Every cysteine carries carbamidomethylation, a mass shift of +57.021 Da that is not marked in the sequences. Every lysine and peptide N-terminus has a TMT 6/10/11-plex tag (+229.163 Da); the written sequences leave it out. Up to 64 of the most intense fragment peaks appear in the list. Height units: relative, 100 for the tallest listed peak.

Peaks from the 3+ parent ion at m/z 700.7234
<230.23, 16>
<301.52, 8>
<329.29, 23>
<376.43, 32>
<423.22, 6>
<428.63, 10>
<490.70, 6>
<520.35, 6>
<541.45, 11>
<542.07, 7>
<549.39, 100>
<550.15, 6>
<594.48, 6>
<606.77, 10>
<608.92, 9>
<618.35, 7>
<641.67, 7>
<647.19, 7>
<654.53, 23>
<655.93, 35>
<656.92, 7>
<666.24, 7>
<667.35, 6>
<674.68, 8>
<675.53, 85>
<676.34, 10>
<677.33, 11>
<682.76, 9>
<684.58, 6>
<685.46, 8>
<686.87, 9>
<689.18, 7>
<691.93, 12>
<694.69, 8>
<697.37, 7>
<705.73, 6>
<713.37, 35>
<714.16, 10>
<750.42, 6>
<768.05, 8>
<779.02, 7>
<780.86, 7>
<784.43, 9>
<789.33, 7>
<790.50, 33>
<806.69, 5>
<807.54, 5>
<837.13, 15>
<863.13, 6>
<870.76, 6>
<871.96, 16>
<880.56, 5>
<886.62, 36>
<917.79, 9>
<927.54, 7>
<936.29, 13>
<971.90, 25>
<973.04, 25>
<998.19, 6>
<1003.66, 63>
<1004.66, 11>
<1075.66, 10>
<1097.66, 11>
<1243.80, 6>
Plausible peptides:
* VVLLFSDGLDDGIEK and a sodium ion in place of a proton (+21.982 Da), position not fixed by the fragments | good
Protein: Collagen alpha-6(VI) chain (Col6a6, Q8C6K9) | Precursor neutral mass: 2099.148 Da
Explained peaks: 376.43 (y1), 618.35 (y3), 675.53 (y4), 790.50 (y5), 927.54 (y6), 1097.66 (y8), 549.39 (y8^2), 606.77 (y9^2), 837.13 (y13^2), 886.62 (y14^2), 329.29 (b1), 541.45 (b3), 654.53 (b4), 1003.66 (b7), 655.93 (b10^2), 713.37 (b11^2), 863.13 (b14^2), 676.34 (y4 iso1), 1004.66 (b7 iso1)

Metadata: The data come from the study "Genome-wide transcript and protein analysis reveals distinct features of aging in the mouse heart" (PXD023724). The sample was prepared from Mus musculus. Recorded for this sample: strain: Diversity Outbred; material: heart; mixed in run: 10 mice of ages 6, 12 and 18 months, both sexes. Digestion protease: trypsin. Fragment spectra were generated by CID and measured on Orbitrap Fusion. Expect fragment mass errors of up to 0.5 m/z.